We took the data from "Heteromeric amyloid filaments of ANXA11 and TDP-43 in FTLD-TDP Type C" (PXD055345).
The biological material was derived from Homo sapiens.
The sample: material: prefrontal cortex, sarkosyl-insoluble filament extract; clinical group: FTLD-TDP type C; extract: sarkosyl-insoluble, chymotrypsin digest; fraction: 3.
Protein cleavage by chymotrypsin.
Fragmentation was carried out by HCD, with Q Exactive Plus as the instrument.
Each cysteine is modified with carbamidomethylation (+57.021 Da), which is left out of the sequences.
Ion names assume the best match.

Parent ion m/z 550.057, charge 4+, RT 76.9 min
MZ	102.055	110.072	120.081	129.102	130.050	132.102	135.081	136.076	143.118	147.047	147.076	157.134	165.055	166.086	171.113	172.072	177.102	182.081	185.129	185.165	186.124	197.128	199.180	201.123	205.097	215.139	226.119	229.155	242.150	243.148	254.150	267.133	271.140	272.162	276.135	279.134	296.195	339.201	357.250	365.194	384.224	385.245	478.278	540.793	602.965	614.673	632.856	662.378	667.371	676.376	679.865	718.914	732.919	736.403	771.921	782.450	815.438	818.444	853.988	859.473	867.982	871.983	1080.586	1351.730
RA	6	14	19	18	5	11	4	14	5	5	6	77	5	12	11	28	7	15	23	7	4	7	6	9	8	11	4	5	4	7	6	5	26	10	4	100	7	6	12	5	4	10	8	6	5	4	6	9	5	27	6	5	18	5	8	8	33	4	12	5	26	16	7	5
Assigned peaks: {"y1 +Y": 182.08, "y2 +P": 279.13, "y12(2+)": 679.87, "y13(2+) +L": 736.40, "y14(2+) +A": 771.92, "y15(2+) +S": 815.44, "y16(2+) +I": 871.98, "y17(3+) +V": 614.67, "b2 +AL": 185.13, "b3 +G": 242.15, "b16-18(2+)": 782.45, "a2": 157.13, "internal LG-28": 143.12, "internal LG": 171.11, "internal GN": 172.07, "internal VP": 197.13, "internal IS": 201.12, "internal ISA-18": 254.15, "internal GNV": 271.14, "internal ISA": 272.16, "internal LGNV": 384.22, "internal ISAL": 385.25, "imm(H)": 110.07, "imm(Y)": 136.08}
Likeliest peptide: ALGNVISALGDKSKRATHVPY
Probability: 0.99
Formula: C97H161N29O29
Backbone bonds with an ion: 10 of 20
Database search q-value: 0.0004
Protein: Kinesin-like protein KIF21A (KIF21A, Q7Z4S6)
Protein's organism: Homo sapiens
Order not shown by the fragments: A1-L2, G10-V19